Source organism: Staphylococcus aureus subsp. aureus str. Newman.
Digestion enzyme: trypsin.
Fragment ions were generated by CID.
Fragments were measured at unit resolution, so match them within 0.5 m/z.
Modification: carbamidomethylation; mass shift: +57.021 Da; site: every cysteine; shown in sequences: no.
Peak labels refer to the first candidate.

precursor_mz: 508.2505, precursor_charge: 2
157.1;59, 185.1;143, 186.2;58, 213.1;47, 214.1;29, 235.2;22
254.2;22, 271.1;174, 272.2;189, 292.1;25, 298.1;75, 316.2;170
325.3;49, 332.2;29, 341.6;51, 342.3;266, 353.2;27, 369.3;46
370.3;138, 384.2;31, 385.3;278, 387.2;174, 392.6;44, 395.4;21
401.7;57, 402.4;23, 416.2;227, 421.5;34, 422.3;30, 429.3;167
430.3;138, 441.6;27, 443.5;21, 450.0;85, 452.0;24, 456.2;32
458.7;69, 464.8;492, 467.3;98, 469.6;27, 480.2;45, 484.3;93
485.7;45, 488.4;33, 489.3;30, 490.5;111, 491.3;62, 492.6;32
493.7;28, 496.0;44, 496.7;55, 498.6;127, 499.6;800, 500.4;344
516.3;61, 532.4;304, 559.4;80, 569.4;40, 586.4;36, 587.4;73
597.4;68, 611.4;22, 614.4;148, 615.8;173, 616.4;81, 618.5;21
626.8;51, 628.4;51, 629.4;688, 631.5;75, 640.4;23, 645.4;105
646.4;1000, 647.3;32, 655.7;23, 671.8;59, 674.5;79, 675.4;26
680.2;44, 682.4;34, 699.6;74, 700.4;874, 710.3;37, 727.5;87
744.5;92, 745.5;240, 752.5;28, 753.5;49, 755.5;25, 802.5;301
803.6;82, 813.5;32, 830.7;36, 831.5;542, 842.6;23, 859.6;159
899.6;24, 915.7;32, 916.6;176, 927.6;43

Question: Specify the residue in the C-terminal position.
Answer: Arginine, R.

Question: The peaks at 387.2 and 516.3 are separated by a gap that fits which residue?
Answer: Gap of 129.1 observed, consistent with residue mass 129.0 for glutamate (E).

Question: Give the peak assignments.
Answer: 700.4 -> y6 | 499.6 -> parent-H2O^2 | 629.4 -> y5 | 831.5 -> y7 | 464.8 -> y8^2 | 500.4 -> y4 | 416.2 -> y7^2 | 387.2 -> b4 | 316.2 -> y2 or b3 | 429.3 -> y3 | 185.1 -> y1 or b2 | 587.4 -> b6 | 516.3 -> b5 | 157.1 -> a2 | 369.3 -> b4-H2O | 569.4 -> b6-H2O | 611.4 -> y5-H2O

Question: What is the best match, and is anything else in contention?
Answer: SPMAEAIMR(+10)
Conf.: 99%

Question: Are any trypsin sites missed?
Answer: None were missed.